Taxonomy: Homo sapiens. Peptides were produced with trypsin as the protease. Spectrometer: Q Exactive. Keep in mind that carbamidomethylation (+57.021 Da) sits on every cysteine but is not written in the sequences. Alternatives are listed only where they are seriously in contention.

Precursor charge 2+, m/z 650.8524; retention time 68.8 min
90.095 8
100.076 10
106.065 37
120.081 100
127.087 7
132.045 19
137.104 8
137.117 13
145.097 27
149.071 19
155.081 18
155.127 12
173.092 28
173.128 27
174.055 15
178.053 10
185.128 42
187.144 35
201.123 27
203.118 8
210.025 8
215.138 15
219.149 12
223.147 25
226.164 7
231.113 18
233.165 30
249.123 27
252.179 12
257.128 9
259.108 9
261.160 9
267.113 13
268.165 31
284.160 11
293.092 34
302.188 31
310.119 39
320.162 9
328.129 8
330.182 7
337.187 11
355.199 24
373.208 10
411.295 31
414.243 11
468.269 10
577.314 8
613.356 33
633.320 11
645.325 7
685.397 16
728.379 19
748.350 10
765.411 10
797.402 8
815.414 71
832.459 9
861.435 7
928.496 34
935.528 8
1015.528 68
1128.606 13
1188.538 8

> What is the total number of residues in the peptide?
Its length is 12 residues.

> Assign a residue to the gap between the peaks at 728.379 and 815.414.
A residue mass of 87.032, that of serine (S), matches the observed gap of 87.035.

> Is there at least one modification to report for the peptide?
Yes - a heavy SILAC label on R12.

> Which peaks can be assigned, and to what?
y(1) +R[+10.0083] at 185.128; y(3) +LL at 411.295; y(5) +SD at 613.356; y(6) +D at 728.379; y(7) +S at 815.414; y(8) +L at 928.496; y(9) +S at 1015.528; y(10) +I at 1128.606; b(2) +AT at 173.092; b(4) +IS at 373.208; y(7)-H2O at 797.402; b(2)-H2O at 155.081; b(3)-H2O at 268.165; b(4)-H2O at 355.199; a(2) at 145.097

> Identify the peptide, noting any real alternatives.
ATISLSDSDLLR[+10.0083] 99%